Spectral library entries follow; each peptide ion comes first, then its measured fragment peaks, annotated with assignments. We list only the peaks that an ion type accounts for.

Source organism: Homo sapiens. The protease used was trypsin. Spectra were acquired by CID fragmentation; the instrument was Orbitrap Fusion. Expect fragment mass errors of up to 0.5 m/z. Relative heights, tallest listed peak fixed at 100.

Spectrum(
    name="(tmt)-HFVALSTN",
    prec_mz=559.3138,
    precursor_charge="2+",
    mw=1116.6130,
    productMz=[216.12,234.07,303.13,321.14,342.72,367.21,399.28,433.91,442.80,505.24,514.32,550.66,604.30,613.32,614.26,684.46,797.59,866.52,884.63,967.50,985.65],
    rel=[3,15,9,19,18,3,38,44,11,11,5,55,3,20,2,32,100,5,36,3,4],
    ion=["y_2-H2O","y_2","y_3-H2O","y_3","b_4++","b_1","b_5++","y_4 or b_6-H2O++","b_6++","y_5","b_2","precursor-H2O++","y_6","b_3","b_3 M+1","b_4","b_5","b_6-H2O","b_6","b_7-H2O","b_7"]
)
Match confidence: 99%